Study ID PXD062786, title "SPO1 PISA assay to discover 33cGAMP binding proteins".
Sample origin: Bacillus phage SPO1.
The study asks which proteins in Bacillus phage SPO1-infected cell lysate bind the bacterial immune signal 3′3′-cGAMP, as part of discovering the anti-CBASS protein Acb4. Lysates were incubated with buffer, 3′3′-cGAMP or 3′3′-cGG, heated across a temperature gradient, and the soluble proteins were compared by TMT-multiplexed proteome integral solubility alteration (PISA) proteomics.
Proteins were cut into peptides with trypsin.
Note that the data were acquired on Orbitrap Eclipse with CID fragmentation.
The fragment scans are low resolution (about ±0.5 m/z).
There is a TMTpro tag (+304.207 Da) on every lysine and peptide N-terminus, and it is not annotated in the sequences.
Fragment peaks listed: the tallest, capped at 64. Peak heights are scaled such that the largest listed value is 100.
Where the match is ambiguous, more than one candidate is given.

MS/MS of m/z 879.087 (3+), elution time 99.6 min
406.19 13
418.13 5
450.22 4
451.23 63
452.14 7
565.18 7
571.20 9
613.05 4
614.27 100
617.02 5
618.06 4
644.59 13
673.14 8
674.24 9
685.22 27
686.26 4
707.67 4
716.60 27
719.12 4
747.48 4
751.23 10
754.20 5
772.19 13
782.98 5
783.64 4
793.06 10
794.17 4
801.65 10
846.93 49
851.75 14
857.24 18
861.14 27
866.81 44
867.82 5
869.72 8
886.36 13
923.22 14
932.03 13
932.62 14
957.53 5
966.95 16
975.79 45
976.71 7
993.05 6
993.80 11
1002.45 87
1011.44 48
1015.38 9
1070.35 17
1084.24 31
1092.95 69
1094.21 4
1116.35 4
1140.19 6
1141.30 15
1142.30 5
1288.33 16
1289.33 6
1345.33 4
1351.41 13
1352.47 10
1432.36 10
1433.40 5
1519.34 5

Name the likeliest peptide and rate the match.
LNM[Oxidation]DEFAM[Oxidation]GSSTENSAYK
Certainty: high, 99%

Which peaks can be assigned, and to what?
418.13 = b1+; 451.23 = y1+; 452.14 = y1+ M+1; 571.20 = b7++; 614.27 = y2+; 644.59 = b8++; 673.14 = b9++; 674.24 = y10++; 685.22 = y3+; 686.26 = y3+ M+1; 707.67 = b10-H2O++; 716.60 = b10++; 751.23 = b11-H2O++; 754.20 = y4-H2O+; 772.19 = y4+; 801.65 = b12-H2O++; 857.24 = y13++; 866.81 = b13-H2O++ or b13-NH3++; 886.36 = y5+; 923.22 = b5+; 932.62 = b14++; 966.95 = b15-H2O++; 975.79 = b15++; 1002.45 = b16-H2O++; 1011.44 = b16++; 1015.38 = y6+; 1070.35 = b6+; 1092.95 = b17++; 1116.35 = y7+; 1141.30 = b7+; 1142.30 = b7+ M+1; 1288.33 = b8+; 1289.33 = b8+ M+1; 1345.33 = b9+; 1432.36 = b10+; 1433.40 = b10+ M+1; 1519.34 = b11+

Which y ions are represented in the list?
y1, y2, y3, y4, y5, y6, y7, y10 and y13.

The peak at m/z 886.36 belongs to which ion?
The ion at m/z 886.36 is y5+, corresponding to the last 5 residues (NSAYK), charge 1+.

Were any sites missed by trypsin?
None present.